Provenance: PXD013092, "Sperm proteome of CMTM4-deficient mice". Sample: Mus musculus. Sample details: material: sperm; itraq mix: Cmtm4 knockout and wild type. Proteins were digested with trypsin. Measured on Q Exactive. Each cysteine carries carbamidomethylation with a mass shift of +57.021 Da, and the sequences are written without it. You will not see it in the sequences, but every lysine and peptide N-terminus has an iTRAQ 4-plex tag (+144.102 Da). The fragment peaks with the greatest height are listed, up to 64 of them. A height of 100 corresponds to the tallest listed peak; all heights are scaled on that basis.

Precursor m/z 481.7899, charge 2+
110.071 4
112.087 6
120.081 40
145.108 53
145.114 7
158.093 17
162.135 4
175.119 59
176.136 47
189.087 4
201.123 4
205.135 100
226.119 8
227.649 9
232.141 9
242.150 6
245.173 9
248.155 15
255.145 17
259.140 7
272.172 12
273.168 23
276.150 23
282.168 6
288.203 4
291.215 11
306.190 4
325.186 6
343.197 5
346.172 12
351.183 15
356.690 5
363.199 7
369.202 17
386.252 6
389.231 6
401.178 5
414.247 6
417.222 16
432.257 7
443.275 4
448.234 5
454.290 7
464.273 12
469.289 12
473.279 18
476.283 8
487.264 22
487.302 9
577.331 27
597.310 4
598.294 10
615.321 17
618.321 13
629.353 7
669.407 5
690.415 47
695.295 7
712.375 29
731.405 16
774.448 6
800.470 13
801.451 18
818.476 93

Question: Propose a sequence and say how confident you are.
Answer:
1) QLTISTR (very high)

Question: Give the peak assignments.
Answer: 112.087 -> immonium R-NH3, 145.108 -> intact tag, 158.093 -> y1-NH3, 175.119 -> y1, 245.173 -> a1, 259.140 -> y2-NH3, 273.168 -> b1, 346.172 -> y3-NH3, 363.199 -> y3, 386.252 -> b2, 469.289 -> b3-H2O, 473.279 -> p-NH3 2+, 476.283 -> y4, 487.302 -> b3, 577.331 -> y5, 669.407 -> b5-H2O, 690.415 -> y6